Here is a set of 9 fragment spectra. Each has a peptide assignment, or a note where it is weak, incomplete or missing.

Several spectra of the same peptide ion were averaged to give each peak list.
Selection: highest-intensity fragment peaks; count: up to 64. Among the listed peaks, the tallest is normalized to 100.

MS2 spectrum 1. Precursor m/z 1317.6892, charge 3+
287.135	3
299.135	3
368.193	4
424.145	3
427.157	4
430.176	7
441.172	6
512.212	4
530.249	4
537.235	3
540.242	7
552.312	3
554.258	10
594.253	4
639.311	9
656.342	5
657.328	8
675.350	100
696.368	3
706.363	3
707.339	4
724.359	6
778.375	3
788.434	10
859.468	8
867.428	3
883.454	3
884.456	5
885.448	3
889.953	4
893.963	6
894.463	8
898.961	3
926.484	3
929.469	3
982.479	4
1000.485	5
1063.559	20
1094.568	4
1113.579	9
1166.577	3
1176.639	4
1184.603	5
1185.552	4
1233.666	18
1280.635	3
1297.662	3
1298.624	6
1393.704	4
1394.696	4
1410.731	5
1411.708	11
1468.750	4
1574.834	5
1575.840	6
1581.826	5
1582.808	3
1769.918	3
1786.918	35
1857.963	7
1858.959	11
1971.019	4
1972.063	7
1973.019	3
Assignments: 675.350 is y6; 788.434 is y7; 859.468 is y8; 1063.559 is y10; 1176.639 is y11; 1233.666 is y12; 1574.834 is y16; 1786.918 is y18; 893.963 is y18 2+; 1857.963 is y19; 929.469 is y19 2+; 1971.019 is y20; 657.328 is b8; 884.456 is b10; 1185.552 is b13; 1298.624 is b14; 1411.708 is b15; 1468.750 is b16; 1581.826 is b17; 1769.918 is y18-NH3; 885.448 is y18-NH3 2+; 427.157 is b6-H2O; 540.242 is b7-H2O; 639.311 is b8-H2O; 867.428 is b10-NH3; 1280.635 is b14-H2O; 1393.704 is b15-H2O; 1394.696 is b15-NH3; 287.135 is internal-NTA; 299.135 is internal-PSN; 430.176 is internal-PSNM; 441.172 is internal-PDGGN; 554.258 is internal-PDGGNI; 894.463 is y18 2+ M+1; 1575.840 is y16 M+1; 1582.808 is b17 M+1; 1858.959 is y19 M+1
Shortlist:
1. GN(deam)SGGALVNLN(deam)GELIGINTAILAPDGGNIGIGFAIPSNMVK	favoured
2. GNSGGALVN(deam)LN(deam)GELIGINTAILAPDGGNIGIGFAIPSNMVK	outside chance
3. GN(deam)SGGALVN(deam)LNGELIGINTAILAPDGGNIGIGFAIPSNMVK	outside chance
The peaks do not settle the modification site.
Protein's organism: Escherichia coli

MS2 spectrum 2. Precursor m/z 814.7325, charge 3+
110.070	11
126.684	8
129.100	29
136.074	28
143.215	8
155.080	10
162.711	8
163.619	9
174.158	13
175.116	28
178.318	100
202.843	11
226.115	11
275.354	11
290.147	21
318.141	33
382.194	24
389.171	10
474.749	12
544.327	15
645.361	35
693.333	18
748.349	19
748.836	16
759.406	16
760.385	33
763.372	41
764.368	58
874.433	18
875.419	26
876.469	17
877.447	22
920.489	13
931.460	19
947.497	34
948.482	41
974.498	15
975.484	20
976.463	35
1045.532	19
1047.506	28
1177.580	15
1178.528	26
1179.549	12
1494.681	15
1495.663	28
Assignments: 175.116 is y1; 544.327 is y4; 645.361 is y5; 760.385 is y6; 875.419 is y7; 976.463 is y8; 1047.506 is y9; 1178.528 is y10; 1495.663 is y13; 748.349 is y13 2+; 693.333 is y19 3+; 763.372 is b7; 382.194 is b7 2+; 876.469 is b8; 947.497 is b9; 155.080 is internal-PG; 226.115 is internal-APG; 318.141 is internal-PGY; 110.070 is H immonium; 136.074 is Y immonium; 1179.549 is y10 M+1
Shortlist:
1. HNINVNAIAPGYMATN(deam)N(deam)TQQLR	outside chance
2. HN(deam)INVNAIAPGYMATN(deam)NTQQLR	outside chance
3. HN(deam)INVNAIAPGYMATNN(deam)TQQLR	outside chance
4. HNINVN(deam)AIAPGYMATN(deam)NTQQLR	outside chance
The peaks do not settle the modification site.

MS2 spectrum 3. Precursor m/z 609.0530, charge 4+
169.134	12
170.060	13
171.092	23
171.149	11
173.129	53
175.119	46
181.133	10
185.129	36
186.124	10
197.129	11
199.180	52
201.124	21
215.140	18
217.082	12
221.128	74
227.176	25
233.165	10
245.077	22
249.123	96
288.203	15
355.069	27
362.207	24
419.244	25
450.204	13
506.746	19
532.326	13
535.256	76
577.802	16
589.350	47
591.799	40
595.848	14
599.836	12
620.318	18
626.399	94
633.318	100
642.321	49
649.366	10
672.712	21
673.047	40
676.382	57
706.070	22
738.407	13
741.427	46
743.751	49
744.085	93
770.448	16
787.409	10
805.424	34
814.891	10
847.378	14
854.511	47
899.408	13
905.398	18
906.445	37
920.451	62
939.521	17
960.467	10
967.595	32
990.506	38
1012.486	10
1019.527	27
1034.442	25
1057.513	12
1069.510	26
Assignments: 175.119 is y1; 288.203 is y2; 419.244 is y3; 532.326 is y4; 589.350 is y5; 676.382 is y6; 805.424 is y7; 920.451 is y8; 1019.527 is y9; 899.408 is b7; 450.204 is b7 2+; 1012.486 is b8; 506.746 is b8 2+; 1069.510 is b9; 535.256 is b9 2+; 591.799 is b10 2+; 642.321 is b11 2+; 814.891 is b14 2+; 787.409 is y7-H2O; 633.318 is b11-H2O 2+
Shortlist:
1. HFRDVDELGLTMVDESGLMLR	secure
Protein's organism: Escherichia coli; Order taken from the database: H1-E7

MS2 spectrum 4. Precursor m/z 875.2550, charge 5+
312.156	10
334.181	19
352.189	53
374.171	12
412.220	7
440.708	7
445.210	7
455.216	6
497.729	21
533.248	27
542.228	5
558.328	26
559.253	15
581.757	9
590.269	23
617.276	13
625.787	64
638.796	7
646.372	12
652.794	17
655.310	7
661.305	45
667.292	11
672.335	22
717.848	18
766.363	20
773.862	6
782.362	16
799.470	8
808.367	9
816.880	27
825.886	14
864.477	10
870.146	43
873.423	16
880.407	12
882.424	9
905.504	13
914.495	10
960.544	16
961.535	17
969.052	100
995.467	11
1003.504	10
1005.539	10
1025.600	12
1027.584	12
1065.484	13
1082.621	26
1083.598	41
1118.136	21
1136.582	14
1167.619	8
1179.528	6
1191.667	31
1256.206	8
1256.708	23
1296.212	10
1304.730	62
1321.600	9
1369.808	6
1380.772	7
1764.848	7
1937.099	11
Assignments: 558.328 is y5; 799.470 is y7; 914.495 is y8; 1027.584 is y9; 1369.808 is y12; 1937.099 is y17; 969.052 is y17 2+; 646.372 is y17 3+; 1025.600 is y18 2+; 667.292 is b5; 766.363 is b6; 880.407 is b7; 440.708 is b7 2+; 497.729 is b8 2+; 1065.484 is b9; 533.248 is b9 2+; 1179.528 is b10; 590.269 is b10 2+; 625.787 is b11 2+; 1321.600 is b12; 661.305 is b12 2+; 717.848 is b13 2+; 782.362 is b14 2+; 825.886 is b15 2+; 882.424 is b16 2+; 995.467 is b18 2+; 960.544 is y17-NH3 2+; 1296.212 is y23-H2O 2+; 581.757 is b10-NH3 2+; 617.276 is b11-NH3 2+; 652.794 is b12-NH3 2+; 773.862 is b14-NH3 2+; 816.880 is b15-H2O 2+; 873.423 is b16-H2O 2+; 374.171 is internal-PEF; 412.220 is internal-PADK; 445.210 is internal-PEFA; 455.216 is internal-PVEE
Shortlist:
1. HHQTYVNNANAALESLPEFAN(deam)LPVEELITKLDQLPADKK	secure
Protein's organism: Escherichia coli; Order taken from the database: H1-Y5, P17-E18, F19-N21, P23-L27, I28-K30, Q33-L34, P35-K39

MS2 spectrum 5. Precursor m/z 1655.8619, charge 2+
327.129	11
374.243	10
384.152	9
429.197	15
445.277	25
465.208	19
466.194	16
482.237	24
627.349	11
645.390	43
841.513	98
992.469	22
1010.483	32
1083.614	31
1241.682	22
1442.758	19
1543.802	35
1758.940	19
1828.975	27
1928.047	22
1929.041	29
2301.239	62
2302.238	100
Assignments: 374.243 is y3; 445.277 is y4; 645.390 is y6; 841.513 is y8; 1083.614 is y11; 1241.682 is y13; 1442.758 is y15; 1543.802 is y16; 1828.975 is y19; 1928.047 is y20; 2301.239 is y23; 429.197 is b4; 1010.483 is b10; 992.469 is b10-H2O; 327.129 is internal-PN(deam)N; 384.152 is internal-GPN(deam)N; 1929.041 is y20 M+1; 2302.238 is y23 M+1
Shortlist:
1. GIEEVGPN(deam)NVPYIVATITSNSAGGQPVSLANLK	uncertain
2. GIEEVGPNN(deam)VPYIVATITSNSAGGQPVSLANLK	uncertain
The peaks do not settle the modification site.
Protein's organism: Escherichia coli

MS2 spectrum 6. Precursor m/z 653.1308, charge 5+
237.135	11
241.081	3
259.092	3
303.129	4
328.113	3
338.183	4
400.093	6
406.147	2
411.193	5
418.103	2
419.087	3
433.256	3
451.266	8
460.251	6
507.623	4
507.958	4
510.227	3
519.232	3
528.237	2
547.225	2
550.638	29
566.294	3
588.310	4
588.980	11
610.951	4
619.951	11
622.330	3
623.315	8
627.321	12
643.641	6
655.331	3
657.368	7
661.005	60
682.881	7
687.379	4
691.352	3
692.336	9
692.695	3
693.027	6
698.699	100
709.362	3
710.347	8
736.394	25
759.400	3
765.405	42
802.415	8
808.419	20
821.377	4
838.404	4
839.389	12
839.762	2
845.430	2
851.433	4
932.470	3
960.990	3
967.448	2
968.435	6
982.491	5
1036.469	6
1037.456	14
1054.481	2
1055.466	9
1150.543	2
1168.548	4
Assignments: 657.368 is y6; 682.881 is y12 2+; 507.623 is y13 3+; 550.638 is y14 3+; 588.980 is y15 3+; 627.321 is y16 3+; 661.005 is y17 3+; 698.699 is y18 3+; 736.394 is y19 3+; 765.405 is y20 3+; 808.419 is y21 3+; 851.433 is y22 3+; 237.135 is b2; 338.183 is b3; 451.266 is b4; 566.294 is b5; 623.315 is b6; 710.347 is b7; 839.389 is b8; 968.435 is b9; 1055.466 is b10; 528.237 is b10 2+; 1168.548 is b11; 982.491 is y17-NH3 2+; 433.256 is b4-H2O; 692.336 is b7-H2O; 821.377 is b8-H2O; 411.193 is b8-H2O 2+; 1037.456 is b10-H2O; 519.232 is b10-H2O 2+; 1150.543 is b11-H2O; 241.081 is internal-EE-H2O; 259.092 is internal-EE; 507.958 is y13 3+ M+1
Shortlist:
1. HVTLN(deam)GSEESIITDDERPFVAHRPSAVQR	secure
Order taken from the database: H1-V2, P18-R23, P24-R29

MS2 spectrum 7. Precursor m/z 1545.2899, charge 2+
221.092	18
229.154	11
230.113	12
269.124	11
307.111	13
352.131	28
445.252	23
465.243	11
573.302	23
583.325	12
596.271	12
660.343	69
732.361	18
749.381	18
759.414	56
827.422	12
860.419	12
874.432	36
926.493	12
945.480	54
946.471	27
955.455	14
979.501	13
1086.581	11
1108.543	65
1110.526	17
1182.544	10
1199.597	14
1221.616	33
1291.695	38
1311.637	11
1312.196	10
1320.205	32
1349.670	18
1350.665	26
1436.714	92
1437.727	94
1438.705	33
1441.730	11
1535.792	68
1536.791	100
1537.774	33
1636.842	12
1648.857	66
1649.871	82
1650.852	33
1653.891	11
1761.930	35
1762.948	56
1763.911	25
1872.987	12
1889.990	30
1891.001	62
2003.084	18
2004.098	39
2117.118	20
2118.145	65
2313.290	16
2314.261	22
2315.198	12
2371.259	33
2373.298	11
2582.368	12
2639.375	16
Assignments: 445.252 is y4; 573.302 is y5; 660.343 is y6; 759.414 is y7; 874.432 is y8; 945.480 is y9; 1108.543 is y10; 1221.616 is y11; 1349.670 is y12; 1436.714 is y13; 1535.792 is y14; 1648.857 is y15; 1761.930 is y16; 1889.990 is y17; 2003.084 is y18; 2117.118 is y19; 2313.290 is y21; 2582.368 is y24; 1291.695 is y24 2+; 2639.375 is y25; 1320.205 is y25 2+; 221.092 is b2; 352.131 is b3; 1441.730 is b14; 1653.891 is b16; 1872.987 is y17-NH3; 955.455 is b10-H2O; 1182.544 is b12-H2O; 1311.637 is b13-NH3; 1537.774 is b15-NH3; 1636.842 is b16-NH3; 1536.791 is prec-NH3 2+; 946.471 is y9 M+1; 1350.665 is y12 M+1; 1437.727 is y13 M+1; 1649.871 is y15 M+1; 1650.852 is y15 M+2; 1762.948 is y16 M+1; 1891.001 is y17 M+1; 2004.098 is y18 M+1; 2314.261 is y21 M+1
Shortlist:
1. GYMVGPN(deam)GPVNLQIIVSQLYADVSQGNVR	uncertain
2. GYMVGPNGPVN(deam)LQIIVSQLYADVSQGNVR	uncertain
The peaks do not settle the modification site.
Protein's organism: Escherichia coli

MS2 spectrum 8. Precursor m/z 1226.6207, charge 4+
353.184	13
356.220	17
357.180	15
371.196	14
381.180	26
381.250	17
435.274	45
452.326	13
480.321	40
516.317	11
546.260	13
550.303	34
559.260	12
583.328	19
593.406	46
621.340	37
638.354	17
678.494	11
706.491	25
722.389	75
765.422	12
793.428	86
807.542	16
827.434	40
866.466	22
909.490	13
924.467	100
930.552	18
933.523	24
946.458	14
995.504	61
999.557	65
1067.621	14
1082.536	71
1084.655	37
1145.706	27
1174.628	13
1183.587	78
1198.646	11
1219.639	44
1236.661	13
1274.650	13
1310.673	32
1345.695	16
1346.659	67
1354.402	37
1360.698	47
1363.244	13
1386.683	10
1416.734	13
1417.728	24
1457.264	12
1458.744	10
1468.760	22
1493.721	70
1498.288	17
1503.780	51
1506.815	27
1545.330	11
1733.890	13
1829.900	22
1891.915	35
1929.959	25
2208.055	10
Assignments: 435.274 is y3; 550.303 is y4; 621.340 is y5; 722.389 is y6; 793.428 is y7; 924.467 is y8; 995.504 is y9; 1082.536 is y10; 1183.587 is y11; 1346.659 is y12; 1493.721 is y13; 1891.915 is y17; 946.458 is y17 2+; 381.250 is b4; 480.321 is b5; 593.406 is b6; 706.491 is b7; 807.542 is b8; 1084.655 is b10; 1457.264 is b28 2+; 1506.815 is b29 2+; 353.184 is y6-NH3 2+; 1067.621 is b10-NH3; 1498.288 is b29-NH3 2+; 452.326 is a5; 678.494 is a7; 357.180 is internal-QDL; 371.196 is internal-GVDV; 546.260 is internal-PDSVF
Shortlist:
1. GLPLVLLTNYPSQTGQDLANRFATAGVDVPDSVFYTSAMATADFLR	probable
Protein's organism: Escherichia coli; Order taken from the database: G1-L4, N9-Y10, P11-D28, P30-V33, F44-R46

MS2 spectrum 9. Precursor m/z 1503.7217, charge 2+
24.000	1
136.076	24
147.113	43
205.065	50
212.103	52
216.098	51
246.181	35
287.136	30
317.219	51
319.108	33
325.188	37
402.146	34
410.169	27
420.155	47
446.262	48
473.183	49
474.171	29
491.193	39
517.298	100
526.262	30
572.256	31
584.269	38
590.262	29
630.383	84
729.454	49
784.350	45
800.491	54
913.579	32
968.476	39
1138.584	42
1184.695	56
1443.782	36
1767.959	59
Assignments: 147.113 is y1; 246.181 is y2; 317.219 is y3; 446.262 is y4; 517.298 is y5; 630.383 is y6; 729.454 is y7; 800.491 is y8; 913.579 is y9; 1184.695 is y12; 1443.782 is y15; 1767.959 is y18; 205.065 is b2; 319.108 is b3; 420.155 is b4; 491.193 is b5; 590.262 is b6; 402.146 is b4-H2O; 473.183 is b5-H2O; 474.171 is b5-NH3; 526.262 is b6-CH4SO; 572.256 is b6-H2O; 212.103 is internal-PN; 216.098 is internal-NT; 287.136 is internal-NTA; 325.188 is internal-PNL; 584.269 is internal-PNLGSN(deam); 136.076 is Y immonium
Shortlist:
1. GM(ox)NTAVGDEGGYAPNLGSN(deam)AEALAVIAEAVK	secure
Protein's organism: Escherichia coli; Order taken from the database: G1-M2, G7-A13, P14-L16, G17-N19, A20-A22

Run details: The biological material was derived from Escherichia coli. Tandem mass spectra were obtained by HCD.